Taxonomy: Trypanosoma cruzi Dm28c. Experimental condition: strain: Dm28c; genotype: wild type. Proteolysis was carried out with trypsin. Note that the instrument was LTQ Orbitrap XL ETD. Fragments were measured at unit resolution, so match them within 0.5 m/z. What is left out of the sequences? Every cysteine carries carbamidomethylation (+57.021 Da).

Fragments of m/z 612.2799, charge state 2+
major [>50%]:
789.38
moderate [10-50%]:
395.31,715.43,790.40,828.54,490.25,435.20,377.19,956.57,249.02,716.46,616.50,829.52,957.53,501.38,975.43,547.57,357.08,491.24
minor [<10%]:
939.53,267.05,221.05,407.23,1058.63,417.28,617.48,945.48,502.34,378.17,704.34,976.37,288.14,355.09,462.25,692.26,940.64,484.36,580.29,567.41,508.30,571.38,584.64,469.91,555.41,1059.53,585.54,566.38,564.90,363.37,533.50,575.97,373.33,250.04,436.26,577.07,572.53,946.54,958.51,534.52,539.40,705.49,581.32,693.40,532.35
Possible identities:
1. FTGEPPSWM[+15.9949]R (fairly confident, 90%)
Modified residues: oxidation on M9 | Molecular formula: C55H78N14O16S | Calculated mass: 1222.5441 Da | Bonds covered: 4 of 9 | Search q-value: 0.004 | Protein match: Cytochrome c oxidase subunit IV (TCDM_05015, V5BF65) | Location: 44-53 | Organism: Trypanosoma cruzi
Fragment ions: 221.05: a2 | 249.02: b2 | 288.14: b3-H2O | 395.31: y6 2+ | 407.23: a4 | 417.28: b4-H2O | 435.20: b4 | 436.26: b4 isotope | 490.25: y3-H2O | 508.30: y3 | 532.35: b5 | 692.26: y5 | 789.38: y6 | 790.40: y6 isotope | 975.43: y8 | 976.37: y8 isotope